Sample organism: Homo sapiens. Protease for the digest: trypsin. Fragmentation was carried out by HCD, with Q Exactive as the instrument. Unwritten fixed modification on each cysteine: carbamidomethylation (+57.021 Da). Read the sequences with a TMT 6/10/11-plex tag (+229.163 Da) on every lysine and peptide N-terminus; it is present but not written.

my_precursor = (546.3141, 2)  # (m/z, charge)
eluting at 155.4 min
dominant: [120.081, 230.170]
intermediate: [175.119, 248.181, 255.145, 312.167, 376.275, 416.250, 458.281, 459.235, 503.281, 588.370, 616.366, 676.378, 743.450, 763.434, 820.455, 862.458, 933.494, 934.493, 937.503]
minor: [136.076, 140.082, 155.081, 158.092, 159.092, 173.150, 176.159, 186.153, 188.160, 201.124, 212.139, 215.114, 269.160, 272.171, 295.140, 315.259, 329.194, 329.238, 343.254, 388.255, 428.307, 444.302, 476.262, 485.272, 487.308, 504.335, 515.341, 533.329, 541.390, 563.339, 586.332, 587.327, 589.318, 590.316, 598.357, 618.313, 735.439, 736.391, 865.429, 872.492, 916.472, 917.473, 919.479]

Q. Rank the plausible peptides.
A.
1) WSLFGPR, probability 0.99

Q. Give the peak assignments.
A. imm. F (120.08); GP internal (155.08); y1-NH3 (158.09); imm. W (159.09); y1 (175.12); SL internal (201.12); intact tag (230.17); y2-NH3 (255.15); y2 (272.17); y3-NH3 (312.17); y3 (329.19); a1 (388.26); b1 (416.25); y4-NH3 (459.24); y4 (476.26); b2-H2O (485.27); b2 (503.28); a3 (588.37); b3-H2O (598.36); b3 (616.37); y6 (676.38); a4 (735.44); b4 (763.43); b5 (820.46)

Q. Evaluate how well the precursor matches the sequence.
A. The calculated m/z comes out at 546.3136, for an error of +0.9 ppm.

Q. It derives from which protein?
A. Putative monooxygenase p33MONOX (KIAA1191, Q96A73), residues 223 to 229.